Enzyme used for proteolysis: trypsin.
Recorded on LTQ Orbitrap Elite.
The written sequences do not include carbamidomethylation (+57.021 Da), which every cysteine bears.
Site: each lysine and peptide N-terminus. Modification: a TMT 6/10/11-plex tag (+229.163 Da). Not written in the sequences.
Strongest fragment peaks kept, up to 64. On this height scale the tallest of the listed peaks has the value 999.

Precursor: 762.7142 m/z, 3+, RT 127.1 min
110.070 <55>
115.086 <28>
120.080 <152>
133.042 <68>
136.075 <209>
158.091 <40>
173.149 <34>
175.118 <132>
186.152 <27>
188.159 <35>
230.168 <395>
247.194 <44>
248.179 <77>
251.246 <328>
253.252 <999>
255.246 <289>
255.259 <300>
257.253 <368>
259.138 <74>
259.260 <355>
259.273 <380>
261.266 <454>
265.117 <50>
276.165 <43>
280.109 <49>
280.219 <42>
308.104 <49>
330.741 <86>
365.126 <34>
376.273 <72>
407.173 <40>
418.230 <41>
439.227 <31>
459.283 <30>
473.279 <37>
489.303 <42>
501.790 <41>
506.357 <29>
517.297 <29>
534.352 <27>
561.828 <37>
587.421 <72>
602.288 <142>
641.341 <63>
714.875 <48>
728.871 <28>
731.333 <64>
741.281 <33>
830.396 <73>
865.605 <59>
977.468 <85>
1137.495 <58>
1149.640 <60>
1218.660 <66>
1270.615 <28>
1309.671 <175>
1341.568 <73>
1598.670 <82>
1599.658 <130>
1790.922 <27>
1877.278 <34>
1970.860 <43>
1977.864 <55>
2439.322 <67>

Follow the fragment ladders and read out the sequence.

Precursor at m/z 762.7142 and 3+, hence neutral mass 2285.121 Da.

y series, read from the C-terminus, beginning at water plus a proton (19.018):
y1 175.118: +156.100 = R
y2 276.165: +101.047 = T
y3 439.227: +163.062 = Y
y4 602.288: +163.061 = Y
y5 731.333: +129.045 = E
y6 830.396: +99.063 = V
y7 977.468: +147.072 = F
y8 1137.495: +160.027 = C(+57.02)
y10 1341.568: +204.073 = perhaps F + G, or G + M(+15.99) (order unknown)
y12 1598.670: +257.102 = perhaps A + W, or C(+57.02) + P, or E + Q (order unknown)
Between the last y ion and the whole peptide (MH+): 687.46 = perhaps K(+229.16) + T, after taking off the terminal +229.16 (order unknown)

b series from the N-terminal end, starting value H+ (1.007):
b1 587.421: +586.414 = K(+229.16) with the terminal +229.16
b 1149.640: +562.219 = an unassigned stretch
b 1309.671: +160.031 = C(+57.02)

b 587.421 plus y 1598.670 differs from the neutral mass plus two protons by 101.04 = T

Result: KT<gap 257.102><gap 204.073>CFVEYYTR, incomplete where a mass is shown.

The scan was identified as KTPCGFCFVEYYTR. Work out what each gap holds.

PC(+57.02) accounts for the 257.102 gap (calc. 257.083).
GF accounts for the 204.073 gap (calc. 204.090).
Total: 2285.138 Da calculated, 2285.121 Da from the precursor.

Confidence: near certain, 99%
Peaks accounted for:
120.08 → imm. F
133.04 → imm. C(cam)
136.08 → imm. Y
158.09 → y1-NH3
175.12 → y1
230.17 → intact tag
259.14 → y2-NH3
276.17 → y2
365.13 → CGF internal
407.17 → CFV internal
439.23 → y3
473.28 → b4^2+
501.79 → b5^2+
587.42 → b1
602.29 → y4
728.87 → b8^2+
731.33 → y5
830.40 → y6
977.47 → y7
1137.50 → y8
1149.64 → b6
1309.67 → b7
1341.57 → y10
1598.67 → y12